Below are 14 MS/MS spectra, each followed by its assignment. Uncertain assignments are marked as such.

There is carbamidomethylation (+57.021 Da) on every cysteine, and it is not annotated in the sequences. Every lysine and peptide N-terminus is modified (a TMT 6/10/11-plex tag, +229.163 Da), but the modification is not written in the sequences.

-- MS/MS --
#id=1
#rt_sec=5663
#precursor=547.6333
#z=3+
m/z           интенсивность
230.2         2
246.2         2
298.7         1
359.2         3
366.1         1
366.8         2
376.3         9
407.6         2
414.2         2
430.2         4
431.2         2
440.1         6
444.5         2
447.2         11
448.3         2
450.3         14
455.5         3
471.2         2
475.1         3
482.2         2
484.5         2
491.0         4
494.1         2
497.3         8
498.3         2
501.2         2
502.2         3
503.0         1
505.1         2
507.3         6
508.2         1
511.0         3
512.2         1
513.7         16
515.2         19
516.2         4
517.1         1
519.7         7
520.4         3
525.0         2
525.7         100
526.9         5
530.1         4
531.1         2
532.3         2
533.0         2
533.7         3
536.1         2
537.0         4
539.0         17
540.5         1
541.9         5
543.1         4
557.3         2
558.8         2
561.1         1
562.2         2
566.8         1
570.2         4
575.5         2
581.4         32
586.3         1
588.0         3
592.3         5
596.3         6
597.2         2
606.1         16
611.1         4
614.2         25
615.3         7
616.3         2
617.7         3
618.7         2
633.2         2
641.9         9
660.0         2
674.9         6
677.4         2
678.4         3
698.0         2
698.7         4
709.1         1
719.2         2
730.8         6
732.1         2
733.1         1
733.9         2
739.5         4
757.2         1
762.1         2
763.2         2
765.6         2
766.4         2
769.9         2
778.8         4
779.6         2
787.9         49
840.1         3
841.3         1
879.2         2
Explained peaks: {"y2 +AR": 246.2, "y5 +AAI": 501.2, "b7^2+": 513.7, "y11^2+ or b9^2+": 606.1}
Assignment: EAMVAFFNAAIAR as its M+1 isotope - 75%
Precursor neutral mass: 1639.878 Da (M+1 peak)

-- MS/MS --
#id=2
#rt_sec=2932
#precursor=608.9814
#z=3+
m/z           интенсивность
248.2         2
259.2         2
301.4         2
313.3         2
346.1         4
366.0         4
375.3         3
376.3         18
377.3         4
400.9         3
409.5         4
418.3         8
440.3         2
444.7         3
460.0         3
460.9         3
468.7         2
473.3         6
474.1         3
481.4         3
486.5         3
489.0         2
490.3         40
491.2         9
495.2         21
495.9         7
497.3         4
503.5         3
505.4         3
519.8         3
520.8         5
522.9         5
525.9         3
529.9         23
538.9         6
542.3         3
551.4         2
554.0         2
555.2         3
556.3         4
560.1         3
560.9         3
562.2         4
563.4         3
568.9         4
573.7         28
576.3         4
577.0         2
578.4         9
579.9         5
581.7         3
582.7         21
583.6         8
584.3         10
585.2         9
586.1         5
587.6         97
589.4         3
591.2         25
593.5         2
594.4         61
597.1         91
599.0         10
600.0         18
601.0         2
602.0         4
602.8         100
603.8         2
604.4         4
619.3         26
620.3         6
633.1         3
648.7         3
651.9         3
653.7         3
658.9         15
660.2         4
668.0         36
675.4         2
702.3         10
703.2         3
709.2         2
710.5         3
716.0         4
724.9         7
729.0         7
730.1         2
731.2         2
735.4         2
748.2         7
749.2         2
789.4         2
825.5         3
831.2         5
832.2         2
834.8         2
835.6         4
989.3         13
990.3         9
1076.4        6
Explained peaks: {"y1 +K": 376.3, "y2 +N": 490.3, "y3 +E": 619.3, "y5^2+ +SE": 418.3, "y6^2+ +T": 468.7, "b4": 702.3, "b7 +EGT": 989.3, "b7^2+": 495.2, "b8 +S": 1076.4, "b10^2+ +EE": 668.0, "b8-H2O^2+": 529.9, "b9-H2O^2+": 594.4, "b10-H2O^2+": 658.9, "p-H2O^3+": 602.8, "y1 13C": 377.3, "y2 13C": 491.2, "y3 13C": 620.3, "b4 13C": 703.2, "b7 13C": 990.3}
Assignment: ETLEEGTSEENK as its M+1 isotope - 99%
Formula: C70[13C]8H128N16[15N]2O31
Monoisotopic mass: 1822.9202 Da
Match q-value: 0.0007
Protein: General transcription factor IIIC, polypeptide 3 (Gtf3c3, Q3TMP1)
Precursor neutral mass: 1823.922 Da (M+1 peak)

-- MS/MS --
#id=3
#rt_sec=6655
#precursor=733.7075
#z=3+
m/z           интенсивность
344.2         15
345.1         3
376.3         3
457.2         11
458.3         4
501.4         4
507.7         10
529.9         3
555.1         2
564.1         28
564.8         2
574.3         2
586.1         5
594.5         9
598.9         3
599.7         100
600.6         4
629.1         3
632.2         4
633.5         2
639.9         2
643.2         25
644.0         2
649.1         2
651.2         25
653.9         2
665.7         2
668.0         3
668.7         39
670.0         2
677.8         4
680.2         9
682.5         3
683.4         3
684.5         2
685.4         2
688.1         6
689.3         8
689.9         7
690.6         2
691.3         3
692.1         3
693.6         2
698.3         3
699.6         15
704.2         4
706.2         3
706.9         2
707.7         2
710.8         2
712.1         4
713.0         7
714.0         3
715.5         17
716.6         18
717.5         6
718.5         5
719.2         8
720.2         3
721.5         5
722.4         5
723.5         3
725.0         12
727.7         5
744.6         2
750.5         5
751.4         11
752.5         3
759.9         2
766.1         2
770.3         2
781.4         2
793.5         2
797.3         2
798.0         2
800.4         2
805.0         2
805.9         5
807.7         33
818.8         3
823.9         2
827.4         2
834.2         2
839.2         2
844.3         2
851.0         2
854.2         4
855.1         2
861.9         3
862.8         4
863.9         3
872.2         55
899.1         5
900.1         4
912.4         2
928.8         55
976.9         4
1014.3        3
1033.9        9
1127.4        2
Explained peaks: {"y3 +PID": 344.2, "y4 +L": 457.2, "y6 +IE": 699.6, "b8^2+": 594.5, "b10^2+ +IE": 715.5, "b12^2+ +AI": 807.7, "b13^2+ +E": 872.2, "b14^2+ +L": 928.8, "b16^2+ +PI": 1033.9, "b3-H2O or b9^2+": 651.2, "y4 13C": 458.3}
Assignment: EYFGQFGEIEAIELPID - 90%
Formula: C100[13C]4H152N19[15N]O32
Monoisotopic mass: 2198.0986 Da
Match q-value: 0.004
Protein: Heterogeneous nuclear ribonucleoprotein A/B (Hnrnpab, Q99020)
Precursor neutral mass: 2198.101 Da

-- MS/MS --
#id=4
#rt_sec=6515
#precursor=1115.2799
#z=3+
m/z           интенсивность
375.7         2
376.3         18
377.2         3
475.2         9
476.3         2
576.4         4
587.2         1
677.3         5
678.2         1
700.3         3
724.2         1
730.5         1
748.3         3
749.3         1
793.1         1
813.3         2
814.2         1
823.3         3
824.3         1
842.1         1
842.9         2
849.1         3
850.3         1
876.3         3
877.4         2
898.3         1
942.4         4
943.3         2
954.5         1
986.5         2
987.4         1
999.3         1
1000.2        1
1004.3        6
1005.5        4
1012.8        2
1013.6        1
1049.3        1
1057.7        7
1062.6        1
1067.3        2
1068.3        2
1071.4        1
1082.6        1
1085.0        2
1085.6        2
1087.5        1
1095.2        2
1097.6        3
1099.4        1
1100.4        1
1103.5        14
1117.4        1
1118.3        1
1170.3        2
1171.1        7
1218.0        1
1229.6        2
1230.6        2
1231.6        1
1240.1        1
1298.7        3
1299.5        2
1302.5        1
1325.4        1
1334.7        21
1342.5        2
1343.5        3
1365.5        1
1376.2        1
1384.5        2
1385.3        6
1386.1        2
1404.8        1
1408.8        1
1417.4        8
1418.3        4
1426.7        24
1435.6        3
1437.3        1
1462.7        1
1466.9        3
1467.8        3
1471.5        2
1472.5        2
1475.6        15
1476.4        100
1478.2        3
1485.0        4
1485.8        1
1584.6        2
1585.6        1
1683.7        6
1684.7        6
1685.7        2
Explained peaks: {"y1 +K": 376.3, "y2 +V": 475.2, "y3 +T": 576.4, "y4 +T": 677.3, "y5 +A": 748.3, "y6 +Q": 876.3, "y7 +Q": 1004.3, "b4": 700.3, "b5 +L": 813.3, "b6 +E": 942.4, "b11": 1471.5, "b13 +LV": 1683.7, "b22^2+": 1298.7, "b17-H2O^2+": 1012.8, "b26-H2O^2+": 1475.6, "y1 13C": 377.2, "y2 13C": 476.3, "y4 13C": 678.2, "y5 13C": 749.3, "b5 13C": 814.2, "y6 13C": 877.4, "b6 13C": 943.3, "y7 13C": 1005.5, "b11 13C": 1472.5, "b13 13C": 1684.7}
Assignment: DELILEGN(+0.98)DIELVSNSAALIQQATTVK - 90%
Formula: C140[13C]8H249N33[15N]2O51
Monoisotopic mass: 3342.8176 Da
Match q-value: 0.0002
Precursor neutral mass: 3342.818 Da

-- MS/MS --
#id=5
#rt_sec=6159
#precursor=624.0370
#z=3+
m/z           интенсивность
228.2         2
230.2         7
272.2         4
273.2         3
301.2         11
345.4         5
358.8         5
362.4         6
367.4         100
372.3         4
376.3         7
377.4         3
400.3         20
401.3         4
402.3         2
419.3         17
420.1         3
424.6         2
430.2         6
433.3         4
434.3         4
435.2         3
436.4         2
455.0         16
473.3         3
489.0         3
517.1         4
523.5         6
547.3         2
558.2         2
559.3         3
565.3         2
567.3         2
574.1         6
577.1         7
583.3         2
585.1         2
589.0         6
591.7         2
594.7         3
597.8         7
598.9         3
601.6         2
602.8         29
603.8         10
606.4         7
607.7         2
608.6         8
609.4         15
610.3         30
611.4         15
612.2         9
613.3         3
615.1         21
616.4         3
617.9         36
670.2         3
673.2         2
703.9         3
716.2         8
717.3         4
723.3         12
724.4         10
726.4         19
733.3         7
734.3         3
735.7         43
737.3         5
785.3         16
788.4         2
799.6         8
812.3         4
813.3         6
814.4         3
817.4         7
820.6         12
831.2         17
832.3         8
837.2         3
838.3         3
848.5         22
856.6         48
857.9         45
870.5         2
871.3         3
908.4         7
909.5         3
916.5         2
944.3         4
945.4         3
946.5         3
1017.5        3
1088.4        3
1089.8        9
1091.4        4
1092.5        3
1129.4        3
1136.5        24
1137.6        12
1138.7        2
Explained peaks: {"y2 +PR": 272.2, "y3 +F": 419.3, "y6 +TGR": 733.3, "y6^2+": 367.4, "y7 +D": 848.5, "y13^2+": 735.7, "y14^2+ +V": 785.3, "b1 +A": 301.2, "b2 +V": 400.3, "b7^2+": 455.0, "b13^2+": 799.6, "a2": 372.3, "b4 or b10-H2O^2+": 610.3, "y13-H2O^2+ or b12^2+": 726.4, "p-H2O^3+": 617.9, "y3 13C": 420.1, "y6 13C": 734.3}
Assignment: AVPLINAIDTGRFPR as its M+1 isotope - 99%
Formula: C82[13C]4H142N23[15N]O22
Monoisotopic mass: 1868.0835 Da
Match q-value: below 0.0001
Protein: COMM domain-containing protein 10 (Commd10, Q8JZY2)
Precursor neutral mass: 1869.089 Da (M+1 peak)

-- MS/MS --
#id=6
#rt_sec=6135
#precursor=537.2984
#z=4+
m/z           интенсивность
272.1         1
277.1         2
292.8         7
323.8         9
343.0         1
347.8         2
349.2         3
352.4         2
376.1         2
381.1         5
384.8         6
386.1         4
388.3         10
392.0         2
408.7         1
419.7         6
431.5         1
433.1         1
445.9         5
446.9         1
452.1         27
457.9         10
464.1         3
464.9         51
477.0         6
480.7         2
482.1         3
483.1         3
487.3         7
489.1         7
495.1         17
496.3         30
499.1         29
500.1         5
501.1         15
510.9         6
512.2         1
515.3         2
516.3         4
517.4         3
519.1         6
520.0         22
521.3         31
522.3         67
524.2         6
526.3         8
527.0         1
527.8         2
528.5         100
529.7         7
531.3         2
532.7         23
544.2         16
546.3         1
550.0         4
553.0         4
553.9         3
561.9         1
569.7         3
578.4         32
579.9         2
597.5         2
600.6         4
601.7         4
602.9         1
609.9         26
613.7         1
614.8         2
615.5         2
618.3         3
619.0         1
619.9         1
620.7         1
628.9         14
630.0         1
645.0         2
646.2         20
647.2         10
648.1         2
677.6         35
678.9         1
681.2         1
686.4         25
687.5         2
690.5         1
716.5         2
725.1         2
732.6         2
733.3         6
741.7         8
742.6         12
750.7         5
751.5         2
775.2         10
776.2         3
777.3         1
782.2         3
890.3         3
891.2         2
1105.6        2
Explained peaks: {"y6^2+": 464.9, "y7^2+ +L": 521.3, "y8^2+ +N": 578.4, "y9^2+ +T": 628.9, "y10^2+ +D": 686.4, "y10^3+": 457.9, "y11^2+ +E": 750.7, "y11^3+": 501.1, "b2 +VG": 386.1, "b3 +L": 499.1, "b4 +F": 646.2, "b4^2+": 323.8, "b5 +E": 775.2, "b5^2+": 388.3, "b6 +D": 890.3, "b7^2+ +T": 496.3, "b9^2+ +NL": 609.9, "p-H2O^4+": 532.7, "b3 13C": 500.1, "b4 13C": 647.2, "b5 13C": 776.2}
Assignment: VGLFEDTNLCAIHAK - 99%
Formula: C90[13C]8H158N22[15N]2O27S
Monoisotopic mass: 2145.1658 Da
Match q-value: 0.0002
Precursor neutral mass: 2145.164 Da

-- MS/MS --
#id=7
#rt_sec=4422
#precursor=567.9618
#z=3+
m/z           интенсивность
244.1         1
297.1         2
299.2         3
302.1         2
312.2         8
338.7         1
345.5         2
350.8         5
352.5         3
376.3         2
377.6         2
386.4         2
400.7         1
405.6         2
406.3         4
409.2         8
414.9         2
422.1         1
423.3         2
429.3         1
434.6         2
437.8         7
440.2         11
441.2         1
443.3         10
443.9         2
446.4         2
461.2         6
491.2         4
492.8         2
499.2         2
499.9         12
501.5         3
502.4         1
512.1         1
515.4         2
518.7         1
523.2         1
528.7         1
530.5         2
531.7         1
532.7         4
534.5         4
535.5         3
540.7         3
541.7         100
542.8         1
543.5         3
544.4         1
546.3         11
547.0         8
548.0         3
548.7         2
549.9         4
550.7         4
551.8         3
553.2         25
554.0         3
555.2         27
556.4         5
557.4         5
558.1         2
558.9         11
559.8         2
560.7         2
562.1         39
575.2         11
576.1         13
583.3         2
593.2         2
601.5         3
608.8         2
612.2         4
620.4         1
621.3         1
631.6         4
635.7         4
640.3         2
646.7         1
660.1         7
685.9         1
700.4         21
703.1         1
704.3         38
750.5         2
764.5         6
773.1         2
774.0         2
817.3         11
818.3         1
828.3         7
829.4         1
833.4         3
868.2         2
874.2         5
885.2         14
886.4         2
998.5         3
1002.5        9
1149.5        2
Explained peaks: {"y2 +HR": 312.2, "y3 +Q": 440.2, "y4 +L": 553.2, "y5 +F": 700.4, "y6 +Q": 828.3, "y7 +G": 885.2, "y7^2+": 443.3, "y8 +L": 998.5, "y8^2+": 499.9, "b2 +AC": 461.2, "b3 +N(+0.98)": 576.1, "b4 +Q": 704.3, "b5 +L": 817.3, "b6 +G": 874.2, "b6^2+": 437.8, "b7 +Q": 1002.5, "b8 +F": 1149.5, "b8^2+": 575.2, "b11^2+ +LQH": 764.5, "y9-NH3^2+ or y9-H2O^2+": 555.2, "p-H2O^3+": 562.1, "y3 13C": 441.2, "y4 13C": 554.0, "b5 13C": 818.3, "y6 13C": 829.4, "y7 13C": 886.4}
Assignment: ACN(+0.98)QLGQFLQHR - 95%
Formula: C70[13C]4H117N22[15N]O21S
Monoisotopic mass: 1700.8620 Da
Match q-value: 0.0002
Precursor neutral mass: 1700.864 Da

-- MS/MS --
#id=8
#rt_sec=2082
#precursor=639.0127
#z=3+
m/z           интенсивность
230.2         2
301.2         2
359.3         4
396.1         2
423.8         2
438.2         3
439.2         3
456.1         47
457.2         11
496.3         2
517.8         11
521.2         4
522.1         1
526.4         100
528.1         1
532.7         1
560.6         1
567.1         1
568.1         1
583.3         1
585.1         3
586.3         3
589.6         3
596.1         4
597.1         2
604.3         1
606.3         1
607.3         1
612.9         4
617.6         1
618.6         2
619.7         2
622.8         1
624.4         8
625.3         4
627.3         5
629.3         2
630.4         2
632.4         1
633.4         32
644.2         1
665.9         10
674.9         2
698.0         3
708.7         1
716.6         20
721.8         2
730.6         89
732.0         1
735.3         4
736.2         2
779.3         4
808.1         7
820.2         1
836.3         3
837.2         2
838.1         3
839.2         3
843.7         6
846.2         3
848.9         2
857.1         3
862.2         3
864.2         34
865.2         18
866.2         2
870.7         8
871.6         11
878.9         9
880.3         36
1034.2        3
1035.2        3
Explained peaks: {"y4": 456.1, "y5 +E": 585.1, "y9^2+": 526.4, "y12^2+ +LTE": 698.0, "b3 +AGY": 521.2, "b5 +LT": 735.3, "b6 +E": 864.2, "b10^2+": 665.9, "b11^2+ +E": 730.6, "y4-H2O": 438.2, "y4-NH3": 439.2, "p-H2O^3+": 633.4, "y4 13C": 457.2, "b3 13C": 522.1, "b5 13C": 736.2, "b6 13C": 865.2}
Assignment: AGYLTEPVNREPPSR - 99%
Formula: C81[13C]4H136N23[15N]O26
Monoisotopic mass: 1914.0162 Da
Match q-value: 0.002
Protein: Glycerol-3-phosphate dehydrogenase, mitochondrial (Gpd2, Q64521)
Precursor neutral mass: 1914.016 Da

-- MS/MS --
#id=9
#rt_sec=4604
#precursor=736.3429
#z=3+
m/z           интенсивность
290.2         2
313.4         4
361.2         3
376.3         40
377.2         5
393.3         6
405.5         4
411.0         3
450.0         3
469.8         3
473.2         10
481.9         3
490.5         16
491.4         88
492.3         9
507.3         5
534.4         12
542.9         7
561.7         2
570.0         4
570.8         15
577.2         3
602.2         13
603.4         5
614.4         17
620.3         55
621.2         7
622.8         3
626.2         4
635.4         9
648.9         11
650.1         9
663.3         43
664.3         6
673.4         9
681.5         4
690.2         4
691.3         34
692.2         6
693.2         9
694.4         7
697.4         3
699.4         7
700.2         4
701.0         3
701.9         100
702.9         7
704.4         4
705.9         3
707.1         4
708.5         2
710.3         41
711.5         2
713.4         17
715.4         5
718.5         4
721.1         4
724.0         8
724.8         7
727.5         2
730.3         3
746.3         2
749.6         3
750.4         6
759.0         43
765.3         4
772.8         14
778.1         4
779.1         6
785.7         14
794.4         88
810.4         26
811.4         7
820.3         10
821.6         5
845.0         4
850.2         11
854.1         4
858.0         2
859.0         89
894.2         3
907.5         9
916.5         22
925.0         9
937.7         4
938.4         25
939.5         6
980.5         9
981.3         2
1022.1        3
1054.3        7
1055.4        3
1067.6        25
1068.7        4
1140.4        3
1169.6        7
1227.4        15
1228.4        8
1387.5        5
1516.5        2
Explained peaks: {"y1 +K": 376.3, "y2 +D": 491.4, "y3 +E": 620.3, "y4 +A": 691.3, "y5 +Q(+0.98)": 820.3, "y6 +C": 980.5, "y7 +C": 1140.4, "y7^2+": 570.8, "y9^2+ +QE": 699.4, "y10^2+ +F": 772.8, "b1 +Y": 393.3, "b2 +N": 507.3, "b4 +GV": 663.3, "b5 +F": 810.4, "b6 +Q": 938.4, "b7 +E": 1067.6, "b7^2+": 534.4, "b8 +C": 1227.4, "b8^2+": 614.4, "b9 +C": 1387.5, "b10^2+ +Q(+0.98)": 759.0, "b11^2+ +A": 794.4, "b12^2+ +E": 859.0, "b13^2+ +D": 916.5, "y2-H2O": 473.2, "y3-H2O": 602.2, "y4-H2O": 673.4, "y8^2+ or a4": 635.4, "y1 13C": 377.2, "y2 13C": 492.3, "y3 13C": 621.2, "b4 13C": 664.3, "y4 13C": 692.2, "b5 13C": 811.4, "b6 13C": 939.5, "y6 13C": 981.3, "b7 13C": 1068.7, "b8 13C": 1228.4}
Assignment: YNGVFQECCQ(+0.98)AEDK - 99%
Formula: C88[13C]8H145N21[15N]2O32S2
Monoisotopic mass: 2206.0077 Da
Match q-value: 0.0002
Protein: Albumin (ALB, P02769)
Precursor neutral mass: 2206.007 Da

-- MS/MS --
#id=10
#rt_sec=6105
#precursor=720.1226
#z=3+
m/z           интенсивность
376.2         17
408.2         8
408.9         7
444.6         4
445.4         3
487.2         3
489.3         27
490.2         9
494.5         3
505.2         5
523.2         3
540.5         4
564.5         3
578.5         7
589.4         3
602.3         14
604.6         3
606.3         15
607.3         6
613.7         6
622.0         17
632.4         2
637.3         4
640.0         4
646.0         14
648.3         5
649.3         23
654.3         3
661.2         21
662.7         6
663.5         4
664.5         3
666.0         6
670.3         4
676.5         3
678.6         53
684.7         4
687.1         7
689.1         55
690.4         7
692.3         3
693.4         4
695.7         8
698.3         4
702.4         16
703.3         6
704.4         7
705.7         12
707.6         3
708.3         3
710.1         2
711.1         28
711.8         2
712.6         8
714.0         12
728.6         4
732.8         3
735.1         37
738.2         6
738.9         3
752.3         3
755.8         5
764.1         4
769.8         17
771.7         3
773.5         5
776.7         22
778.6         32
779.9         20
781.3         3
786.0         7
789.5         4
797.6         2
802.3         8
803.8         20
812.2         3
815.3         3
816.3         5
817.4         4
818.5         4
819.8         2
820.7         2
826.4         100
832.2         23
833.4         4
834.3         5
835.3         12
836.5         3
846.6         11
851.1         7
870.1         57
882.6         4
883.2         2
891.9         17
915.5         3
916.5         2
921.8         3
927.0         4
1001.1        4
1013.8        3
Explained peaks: {"y1 +K": 376.2, "y2 +L": 489.3, "y3 +I": 602.3, "y4 +S": 689.1, "y6 +LI": 915.5, "b3^2+ +KLD": 408.2, "b6^2+ +YTY": 622.0, "b7^2+ +L": 678.6, "b8^2+ +I": 735.1, "b9^2+ +S": 778.6, "b10^2+ +I": 835.3, "b11^2+ +L": 891.9, "b10-H2O^2+ or b10-NH3^2+": 826.4, "p-H2O^3+": 714.0, "y2 13C": 490.2}
Assignment: KLDYTYLISILK as its M+1 isotope - 99%
Formula: C95[13C]12H176N17[15N]3O25
Monoisotopic mass: 2156.3429 Da
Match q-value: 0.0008
Protein: Pentatricopeptide repeat-containing protein 1, mitochondrial (Ptcd1, Q8C2E4)
Precursor neutral mass: 2157.346 Da (M+1 peak)

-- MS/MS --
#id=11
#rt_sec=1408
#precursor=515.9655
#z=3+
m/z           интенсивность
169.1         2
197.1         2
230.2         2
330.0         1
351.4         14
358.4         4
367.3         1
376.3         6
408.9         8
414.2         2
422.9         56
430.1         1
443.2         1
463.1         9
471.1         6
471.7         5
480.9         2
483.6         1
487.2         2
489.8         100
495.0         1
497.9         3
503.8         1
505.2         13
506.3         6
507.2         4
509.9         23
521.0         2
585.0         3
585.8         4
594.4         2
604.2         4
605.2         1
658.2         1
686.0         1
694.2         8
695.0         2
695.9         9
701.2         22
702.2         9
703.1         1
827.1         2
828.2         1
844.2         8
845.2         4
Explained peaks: {"y1 +K": 376.3, "y2 +E": 505.2, "y3 +V": 604.2, "y4 +P": 701.2, "y4^2+": 351.4, "b6": 844.2, "b6^2+": 422.9, "b7^2+ +P": 471.1, "b8^2+ +V": 521.0, "b9^2+ +E": 585.0, "y2 13C": 506.3, "y3 13C": 605.2, "y4 13C": 702.2, "b6 13C": 845.2}
Assignment: RASNGEPVEK as its M+1 isotope - 99%
Formula: C60[13C]8H115N17[15N]2O21
Monoisotopic mass: 1543.8724 Da
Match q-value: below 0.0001
Protein: Migration and invasion enhancer 1 (Mien1, Q9CQ86)
Precursor neutral mass: 1544.875 Da (M+1 peak)

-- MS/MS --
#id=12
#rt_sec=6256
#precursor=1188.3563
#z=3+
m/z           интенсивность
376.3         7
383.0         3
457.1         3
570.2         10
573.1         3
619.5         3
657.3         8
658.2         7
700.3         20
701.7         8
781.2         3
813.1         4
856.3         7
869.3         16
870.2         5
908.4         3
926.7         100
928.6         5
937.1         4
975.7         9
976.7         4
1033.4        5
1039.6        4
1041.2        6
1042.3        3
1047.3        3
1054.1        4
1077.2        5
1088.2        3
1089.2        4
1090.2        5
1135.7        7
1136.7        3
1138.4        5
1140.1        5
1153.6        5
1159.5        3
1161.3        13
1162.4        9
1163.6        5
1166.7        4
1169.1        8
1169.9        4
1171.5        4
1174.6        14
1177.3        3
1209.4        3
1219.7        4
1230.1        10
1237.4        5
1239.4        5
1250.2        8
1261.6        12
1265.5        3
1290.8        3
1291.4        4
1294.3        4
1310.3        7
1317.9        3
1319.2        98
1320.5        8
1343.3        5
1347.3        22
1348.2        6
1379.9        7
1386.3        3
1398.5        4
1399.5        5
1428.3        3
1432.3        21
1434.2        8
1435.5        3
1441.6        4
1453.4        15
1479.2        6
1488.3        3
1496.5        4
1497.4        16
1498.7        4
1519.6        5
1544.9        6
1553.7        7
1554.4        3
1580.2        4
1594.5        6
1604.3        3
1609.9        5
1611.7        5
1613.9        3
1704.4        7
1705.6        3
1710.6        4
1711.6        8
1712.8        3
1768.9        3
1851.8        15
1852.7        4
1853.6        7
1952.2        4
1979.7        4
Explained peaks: {"y4": 700.3, "y12": 1851.8, "y13^2+ +V": 975.7, "y19^2+": 1290.8, "y20^2+ +L": 1347.3, "y22^2+ +PD": 1453.4, "y25^2+ +LIS": 1609.9, "b2 +NL": 457.1, "b3 +I": 570.2, "b4 +S": 657.3, "b6 +PD": 869.3, "b8 +LG": 1039.6, "b13": 1611.7, "b19^2+": 1261.6, "b20^2+ +D": 1319.2, "y6-H2O": 908.4, "y12^2+ or y6": 926.7, "b6 13C": 870.2, "y12 13C": 1852.7}
Assignment: NLISPDLGVVFLNVPENLKDPEPNIK as its M+1 isotope - 75% / NLISPDLGVVFLNVPEN(+0.98)LKDPEPNIK - 20%
Protein: Microtubule-associated protein 1B (Map1b, P14873)
Precursor neutral mass: 3562.047 Da (M+1 peak)

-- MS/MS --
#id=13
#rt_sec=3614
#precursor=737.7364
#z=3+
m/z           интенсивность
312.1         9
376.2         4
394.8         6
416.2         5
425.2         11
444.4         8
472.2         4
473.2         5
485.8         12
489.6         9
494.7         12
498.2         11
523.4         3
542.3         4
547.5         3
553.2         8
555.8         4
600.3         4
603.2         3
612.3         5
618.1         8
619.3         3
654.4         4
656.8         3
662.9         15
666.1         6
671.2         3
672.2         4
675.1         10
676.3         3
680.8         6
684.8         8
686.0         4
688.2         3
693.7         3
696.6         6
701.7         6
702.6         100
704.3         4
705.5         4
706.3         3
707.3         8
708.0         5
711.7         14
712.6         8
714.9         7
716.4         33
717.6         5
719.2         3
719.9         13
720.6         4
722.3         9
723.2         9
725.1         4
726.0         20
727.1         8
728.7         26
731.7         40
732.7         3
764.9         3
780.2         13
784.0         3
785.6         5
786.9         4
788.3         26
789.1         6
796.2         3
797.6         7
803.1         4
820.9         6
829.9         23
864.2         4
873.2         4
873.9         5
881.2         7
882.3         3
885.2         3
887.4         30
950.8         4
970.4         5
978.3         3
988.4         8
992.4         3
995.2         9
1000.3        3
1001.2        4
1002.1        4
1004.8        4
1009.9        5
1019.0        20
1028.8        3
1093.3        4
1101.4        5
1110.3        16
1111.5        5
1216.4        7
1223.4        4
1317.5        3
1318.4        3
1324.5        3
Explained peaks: {"y2 +HR": 312.1, "y3 +I": 425.2, "y4 +Q": 553.2, "y6 +NL": 780.2, "y7 +T": 881.2, "y8 +N": 995.2, "y8^2+": 498.2, "y9 +D": 1110.3, "y9^2+": 555.8, "y10 +L": 1223.4, "y10^2+": 612.3, "y11 +T": 1324.5, "y11^2+": 662.9, "b4": 618.1, "b5 +G": 675.1, "b6 +L": 788.3, "b7 +V": 887.4, "b8 +T": 988.4, "b8^2+": 494.7, "b9 +L": 1101.4, "b10 +D": 1216.4, "b12^2+ +NT": 716.4, "b14^2+ +NL": 829.9, "b17^2+ +QIH": 1019.0, "b8-H2O": 970.4, "p-H2O^3+": 731.7, "b5 13C": 676.3, "b6 13C": 789.1, "y7 13C": 882.3, "y9 13C": 1111.5}
Assignment: TATN(+0.98)GLVTLDNTNLQIHR - 95%
Formula: C91[13C]4H160N27[15N]O32
Monoisotopic mass: 2210.1858 Da
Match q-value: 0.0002
Protein: HECT domain E3 ubiquitin protein ligase 4 (Hectd4, E9Q2E4)
Precursor neutral mass: 2210.187 Da

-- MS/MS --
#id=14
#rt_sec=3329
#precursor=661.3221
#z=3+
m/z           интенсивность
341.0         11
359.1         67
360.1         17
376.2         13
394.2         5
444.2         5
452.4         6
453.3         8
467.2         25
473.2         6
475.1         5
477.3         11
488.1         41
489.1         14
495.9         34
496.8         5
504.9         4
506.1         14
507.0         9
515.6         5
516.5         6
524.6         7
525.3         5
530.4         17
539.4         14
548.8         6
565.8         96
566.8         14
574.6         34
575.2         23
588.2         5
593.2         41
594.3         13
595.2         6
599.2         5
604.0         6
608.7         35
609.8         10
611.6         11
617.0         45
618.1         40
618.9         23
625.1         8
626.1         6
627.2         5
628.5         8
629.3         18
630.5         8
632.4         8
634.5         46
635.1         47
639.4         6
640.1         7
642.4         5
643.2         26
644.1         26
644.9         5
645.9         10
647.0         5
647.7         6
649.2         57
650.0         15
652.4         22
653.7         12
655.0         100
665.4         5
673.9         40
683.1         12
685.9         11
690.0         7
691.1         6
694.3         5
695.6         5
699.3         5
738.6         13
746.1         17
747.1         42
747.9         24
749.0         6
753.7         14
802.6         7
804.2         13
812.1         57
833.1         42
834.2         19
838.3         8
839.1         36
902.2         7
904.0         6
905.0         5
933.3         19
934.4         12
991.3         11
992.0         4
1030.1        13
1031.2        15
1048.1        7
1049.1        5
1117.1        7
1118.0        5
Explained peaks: {"y3 +PSR": 359.1, "y4 +E": 488.1, "y5 +E": 617.0, "y6 +E": 746.1, "y7 +S": 833.1, "y9 +SA": 991.3, "y10^2+ +G": 524.6, "b2 +YL": 506.1, "b3 +S": 593.2, "b6 +PGW": 933.3, "b8^2+ +GS": 539.4, "b9^2+ +A": 574.6, "b11^2+ +SE": 683.1, "b13^2+ +EE": 812.1, "y3-H2O": 341.0, "y5-H2O": 599.2, "b8-H2O^2+": 530.4, "b9-H2O^2+": 565.8, "b11-H2O^2+": 673.9, "y9^2+ or b7^2+": 495.9, "b12^2+ or b5": 747.1, "p-H2O^3+": 655.0, "y3 13C": 360.1, "y4 13C": 489.1, "b3 13C": 594.3, "y7 13C": 834.2, "b6 13C": 934.4}
Assignment: YLSPGWGSASEEEPSR as its M+1 isotope - 99%
Formula: C84[13C]4H130N21[15N]O30
Monoisotopic mass: 1979.9428 Da
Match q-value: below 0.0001
Protein: La-related protein 6 (Larp6, Q8BN59)
Precursor neutral mass: 1980.944 Da (M+1 peak)

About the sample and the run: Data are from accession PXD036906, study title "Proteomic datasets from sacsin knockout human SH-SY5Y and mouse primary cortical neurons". Source species: Mus musculus. For digestion, trypsin was used. How were the ions fragmented? By CID. Expect fragment mass errors of up to 0.5 m/z.